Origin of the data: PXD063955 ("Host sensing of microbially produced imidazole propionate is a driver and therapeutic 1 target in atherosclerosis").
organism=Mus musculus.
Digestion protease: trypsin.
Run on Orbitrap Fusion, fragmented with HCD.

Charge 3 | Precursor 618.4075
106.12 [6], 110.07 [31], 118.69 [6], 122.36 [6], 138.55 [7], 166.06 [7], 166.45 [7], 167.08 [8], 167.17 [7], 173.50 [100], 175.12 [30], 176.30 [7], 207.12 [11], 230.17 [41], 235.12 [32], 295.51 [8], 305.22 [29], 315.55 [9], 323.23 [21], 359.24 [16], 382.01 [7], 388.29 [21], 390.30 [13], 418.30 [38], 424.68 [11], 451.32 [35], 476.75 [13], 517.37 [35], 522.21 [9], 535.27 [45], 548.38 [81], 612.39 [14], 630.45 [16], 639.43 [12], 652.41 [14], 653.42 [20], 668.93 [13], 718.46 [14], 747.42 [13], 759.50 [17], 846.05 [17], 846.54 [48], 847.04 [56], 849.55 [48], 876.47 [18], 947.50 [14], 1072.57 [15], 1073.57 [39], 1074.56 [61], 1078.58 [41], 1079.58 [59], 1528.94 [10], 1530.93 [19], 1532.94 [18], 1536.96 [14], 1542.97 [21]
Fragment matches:
| m/z | ion |
|---|---|
| 451.32 | y(1) +K(+304.21) |
| 548.38 | y(2) +P |
| 612.39 | y(5)++ +ENK(+304.21) |
| 668.93 | y(6)++ +I |
| 718.46 | y(7)++ +V |
| 418.30 | b(1) +(+304.21)-I |
| 517.37 | b(2) +V |
| 630.45 | b(3) +I |
| 759.50 | b(4) +E |
| 653.42 | b(6)++ +NK(+304.21) |
| 390.30 | a(1) |
| 305.22 | whole tag |
Putative peptide: (+304.21)-IVIENK(+304.21)PK(+304.21)
Chance of being right: 0.99
Calculated monoisotopic mass: 1852.1968 Da
Bond coverage: 6 of 7
Protein: DNA topoisomerase 2-alpha (Top2a, Q01320)
Protein positions: 1062-1069
Species: Mus musculus
Order taken from the database: N5-K6